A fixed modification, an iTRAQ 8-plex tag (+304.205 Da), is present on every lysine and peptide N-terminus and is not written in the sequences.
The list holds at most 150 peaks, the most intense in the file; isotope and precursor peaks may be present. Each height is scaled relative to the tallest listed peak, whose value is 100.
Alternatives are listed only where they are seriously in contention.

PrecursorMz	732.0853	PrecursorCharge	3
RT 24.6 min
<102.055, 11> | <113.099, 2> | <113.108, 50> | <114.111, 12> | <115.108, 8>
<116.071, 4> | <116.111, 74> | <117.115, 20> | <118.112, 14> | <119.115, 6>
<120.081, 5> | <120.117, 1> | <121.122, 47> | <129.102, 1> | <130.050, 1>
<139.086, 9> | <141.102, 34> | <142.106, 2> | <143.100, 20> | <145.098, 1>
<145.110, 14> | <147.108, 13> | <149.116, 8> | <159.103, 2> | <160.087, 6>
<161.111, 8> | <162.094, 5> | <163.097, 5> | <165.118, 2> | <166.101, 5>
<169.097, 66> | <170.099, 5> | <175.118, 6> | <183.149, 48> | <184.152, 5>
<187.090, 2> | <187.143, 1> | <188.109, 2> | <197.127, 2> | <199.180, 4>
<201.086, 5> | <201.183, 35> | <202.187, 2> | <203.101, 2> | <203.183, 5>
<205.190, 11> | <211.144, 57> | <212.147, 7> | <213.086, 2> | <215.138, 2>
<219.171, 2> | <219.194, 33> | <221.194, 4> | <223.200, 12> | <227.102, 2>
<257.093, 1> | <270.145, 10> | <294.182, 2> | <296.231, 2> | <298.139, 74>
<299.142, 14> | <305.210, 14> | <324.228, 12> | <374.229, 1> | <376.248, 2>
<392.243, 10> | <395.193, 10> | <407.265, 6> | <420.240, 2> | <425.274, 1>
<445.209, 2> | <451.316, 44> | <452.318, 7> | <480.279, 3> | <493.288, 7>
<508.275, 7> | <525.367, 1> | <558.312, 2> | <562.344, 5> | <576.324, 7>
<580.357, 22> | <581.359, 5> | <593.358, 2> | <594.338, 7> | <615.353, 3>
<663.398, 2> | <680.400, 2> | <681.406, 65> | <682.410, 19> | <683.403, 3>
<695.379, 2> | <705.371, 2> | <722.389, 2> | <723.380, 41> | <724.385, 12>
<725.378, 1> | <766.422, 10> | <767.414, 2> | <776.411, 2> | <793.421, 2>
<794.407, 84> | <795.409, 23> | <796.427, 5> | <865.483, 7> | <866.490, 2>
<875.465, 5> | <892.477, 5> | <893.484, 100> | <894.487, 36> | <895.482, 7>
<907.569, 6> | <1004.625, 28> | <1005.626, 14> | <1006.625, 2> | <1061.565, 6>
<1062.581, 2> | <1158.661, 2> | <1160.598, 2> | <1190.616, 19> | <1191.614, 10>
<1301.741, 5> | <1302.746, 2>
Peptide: STTEAVPAEPLITEK
Confidence: 0.99
Not ruled out: none
PTMs: only the fixed ones; Elemental formula: C83[13C]14H164N22[15N]2O32; Monoisotopic mass: 2193.2354 Da; Matched intensity: 72%; Bonds covered: 11 of 14; Source protein: Reticulon (A0A3Q1F6M1); Location: 470-484; Observed mass: 2193.234 Da
Peak annotations: imm E (102.06); reporter ion (113.11); reporter ion (114.11); reporter ion (115.11); reporter ion (116.11); reporter ion (117.12); reporter ion (118.11); reporter ion (119.12); reporter ion (120.12); reporter ion (121.12); internal-PA-CO (141.10); internal-PA-CO isotope (142.11); internal-PA (169.10); internal-PA isotope (170.10); internal-PL-CO (183.15); internal-PL-CO isotope (184.15); internal-IT-CO (187.14); internal-VP (197.13); internal-EA (201.09); internal-TT (203.10); internal-PL (211.14); internal-PL isotope (212.15); internal-IT (215.14); internal-EP (227.10); internal-PAE (298.14); internal-PAE isotope (299.14); intact tag (305.21); internal-PLI (324.23); b1 (392.24); internal-PAEP (395.19); internal-PLIT (425.27); y1 (451.32); y1 isotope (452.32); b2 (493.29); internal-PAEPL (508.28); y2-H2O (562.34); b3-H2O (576.32); y2 (580.36); y2 isotope (581.36); b3 (594.34); y3-H2O (663.40); y3 (681.41); y3 isotope (682.41); a4 (695.38); b4-H2O (705.37); b4 (723.38); b4 isotope (724.39); b5-H2O (776.41); a6 (865.48); a6 isotope (866.49); b6-H2O (875.47); b6 (893.48); b6 isotope (894.49); y5 (907.57); y6 (1004.63); y6 isotope (1005.63); y6 2nd isotope (1006.63); b8 (1061.57); b9 (1190.62); b9 isotope (1191.61)

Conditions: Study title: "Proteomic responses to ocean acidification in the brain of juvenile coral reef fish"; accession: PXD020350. Sample origin: Acanthochromis polyacanthus. Sample conditions: material: whole brain; time: juvenile, 5 weeks old; extract: protein, tryptic peptides, SCX fractionated; mixed channels: control and elevated CO2 (short-term, long-term, inter-generational) for sensitive and tolerant parental phenotypes. Protease: trypsin. Tandem mass spectra were obtained on Q Exactive HF.